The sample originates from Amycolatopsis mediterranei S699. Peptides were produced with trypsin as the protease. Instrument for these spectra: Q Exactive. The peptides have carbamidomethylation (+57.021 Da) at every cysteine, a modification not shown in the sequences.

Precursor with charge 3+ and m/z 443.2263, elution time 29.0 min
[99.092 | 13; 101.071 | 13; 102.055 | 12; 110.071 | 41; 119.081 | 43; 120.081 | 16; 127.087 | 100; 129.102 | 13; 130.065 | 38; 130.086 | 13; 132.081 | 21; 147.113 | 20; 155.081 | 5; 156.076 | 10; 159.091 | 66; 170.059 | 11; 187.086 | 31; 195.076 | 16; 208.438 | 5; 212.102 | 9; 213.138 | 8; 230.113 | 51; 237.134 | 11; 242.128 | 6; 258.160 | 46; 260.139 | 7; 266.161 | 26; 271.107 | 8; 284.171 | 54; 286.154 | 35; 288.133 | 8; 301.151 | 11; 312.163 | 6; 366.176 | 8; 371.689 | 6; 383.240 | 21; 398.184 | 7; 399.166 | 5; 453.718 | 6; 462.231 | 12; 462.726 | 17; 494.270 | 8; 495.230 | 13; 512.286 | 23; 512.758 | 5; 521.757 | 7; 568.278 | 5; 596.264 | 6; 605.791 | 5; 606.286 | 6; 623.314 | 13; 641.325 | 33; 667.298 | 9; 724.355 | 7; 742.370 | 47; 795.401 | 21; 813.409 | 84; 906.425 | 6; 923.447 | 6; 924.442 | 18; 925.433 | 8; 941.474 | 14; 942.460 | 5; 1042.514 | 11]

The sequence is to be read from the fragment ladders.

The precursor appears at m/z 443.2263 with charge 3+; its neutral mass is 1326.657 Da.

y ladder (C-terminus first), start = water + proton (19.018):
y1 147.113: +128.095 = K
y2 284.171: +137.058 = H
y3 383.240: +99.069 = V
y4 512.286: +129.046 = E
y5 641.325: +129.039 = E
y6 742.370: +101.045 = T
y7 813.409: +71.039 = A
y8 941.474: +128.065 = Q
y9 1042.514: +101.040 = T
Subtracting the last y ion from MH+: 285.15 = a gap that may be E + R, or V + W (this step gives no order)

Partial sequence: (285.15 Da)TQATEEVHK.

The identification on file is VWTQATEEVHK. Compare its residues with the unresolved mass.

285.15 = VW (calculated 285.148)
The whole peptide comes to 1326.657 Da, against 1326.657 measured.

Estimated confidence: almost certain
Ions assigned: 813.41 [y(7)], 159.09 [Imm-W], 284.17 [y(2)], 230.11 [internal TQ], 742.37 [y(6)], 258.16 [a(2)], 110.07 [Imm-H], 286.15 [b(2)], 641.33 [y(5)], 266.16 [y(2)-H2O], 512.29 [y(4)], 383.24 [y(3)], 795.40 [y(7)-H2O], 147.11 [y(1)], 924.44 [y(8)-NH3], 462.73 [y(8)-NH3++], 941.47 [y(8)], 623.31 [y(5)-H2O], 129.10 [y(1)-H2O], 101.07 [Imm-Q], 130.09 [y(1)-NH3], 102.06 [Imm-E], 462.23 [y(8)-H2O++], 301.15 [internal TQA], 237.13 [internal VH], 1042.51 [y(9)], 212.10 [internal TQ-H2O], 366.18 [internal EVH], 288.13 [internal WT], 494.27 [y(4)-H2O], 260.14 [internal WT-CO], 521.76 [y(9)++], 724.36 [y(6)-H2O], 312.16 [y(5)-H2O++], 371.69 [y(6)++], 606.29 [y(10)-NH3++], 512.76 [y(9)-H2O++], 605.79 [y(10)-H2O++]